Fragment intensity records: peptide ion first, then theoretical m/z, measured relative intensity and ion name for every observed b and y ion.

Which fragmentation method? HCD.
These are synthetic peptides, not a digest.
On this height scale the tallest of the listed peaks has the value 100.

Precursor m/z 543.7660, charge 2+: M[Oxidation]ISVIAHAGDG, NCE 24
191.066 3 y2
248.088 2 y3
261.127 54 b2
319.125 3 y4
320.656 1 y7++
348.159 16 b3
384.707 2 b7++
413.706 1 y9++
420.226 3 b8++
447.227 5 b4
448.737 4 b9++
456.184 10 y5
506.250 10 b10++
527.221 24 y6
560.311 4 b5
631.348 2 b6
640.305 28 y7
739.373 21 y8
768.407 3 b7
826.405 100 y9
896.466 1 b9
939.489 5 y10

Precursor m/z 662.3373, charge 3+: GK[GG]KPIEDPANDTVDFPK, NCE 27
147.113 35 y1
244.166 73 y2
300.167 39 b2
384.224 10 b6++
391.234 37 y3
441.738 52 b7++
490.264 20 b8++
506.261 32 y4
525.783 37 b9++
552.272 88 y10++
582.804 15 b10++
605.329 34 y5
609.786 11 y11++
638.398 18 b5
640.318 27 b11++
706.377 38 y6
767.441 26 b6
797.889 15 b14++
821.404 45 y7
843.423 19 y15++
882.468 100 b7
935.447 100 y8
1006.484 29 y9
1050.558 15 b9
1103.537 38 y10

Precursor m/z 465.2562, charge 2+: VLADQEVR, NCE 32
175.119 5 y1
213.160 17 b2
274.187 9 y2
403.230 3 y3
531.289 23 y4
646.315 21 y5
717.353 100 y6
830.437 20 y7

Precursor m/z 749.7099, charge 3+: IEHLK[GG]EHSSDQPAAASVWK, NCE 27
147.113 20 y1
243.134 14 b2
333.192 28 y2
380.193 42 b3
415.232 23 y8++
493.277 20 b4
501.262 9 b7++
519.293 10 y4
544.778 18 b8++
590.330 8 y5
645.807 44 b10++
692.336 13 y13++
709.837 94 b11++
829.457 100 y8
864.457 10 b6
864.919 11 b15++
877.926 19 y15++
934.469 40 y16++
957.515 21 y9
1002.998 49 y17++
1072.542 15 y10
1159.574 20 y11

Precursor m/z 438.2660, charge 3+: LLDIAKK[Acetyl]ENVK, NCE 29
147.113 22 y1
227.175 12 b2
246.181 5 y2
342.202 7 b3
360.224 5 y3
394.237 9 y6++
429.756 30 y7++
486.298 24 y8++
489.267 5 y4
543.811 100 y9++
600.353 56 y10++
659.372 21 y5
787.467 15 y6
858.504 26 y7
971.588 1 y8

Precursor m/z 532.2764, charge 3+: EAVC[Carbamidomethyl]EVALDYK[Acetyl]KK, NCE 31
147.113 4 y1
201.087 9 b2
275.208 4 y2
300.155 4 b3
304.692 5 y4++
362.205 4 y5++
418.747 8 y6++
445.313 4 y3
454.266 23 y7++
460.186 7 b4
503.800 24 y8++
568.322 27 y9++
608.377 14 y4
648.337 100 y10++
688.297 3 b6
697.871 22 y11++
723.404 28 y5
733.390 4 y12++
836.488 21 y6
907.525 41 y7
1006.593 19 y8
1135.636 7 y9

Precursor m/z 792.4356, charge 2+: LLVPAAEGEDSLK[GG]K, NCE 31
147.113 4 y1
227.175 78 b2
326.244 6 b3
389.251 9 y2
502.335 2 y3
545.772 2 y9++
581.291 2 y10++
589.367 9 y4
629.817 100 y11++
679.352 15 y12++
704.394 5 y5
833.436 3 y6
890.458 20 y7
1019.500 12 y8
1090.537 20 y9
1161.575 12 y10
1258.627 55 y11
1357.696 3 y12

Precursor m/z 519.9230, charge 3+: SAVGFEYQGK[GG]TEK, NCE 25
147.113 5 y1
159.076 47 b2
258.145 12 b3
276.155 3 y2
315.166 3 b4
338.685 2 y5++
377.203 11 y3
402.714 3 y6++
462.235 3 b5
484.246 11 y7++
548.767 10 y8++
591.277 6 b6
619.341 6 y4
622.301 28 y9++
641.807 8 b11++
650.812 85 y10++
676.362 53 y5
700.346 100 y11++
735.865 6 y12++
754.341 2 b7
804.421 21 y6
967.484 27 y7
1096.527 10 y8
1300.617 2 y10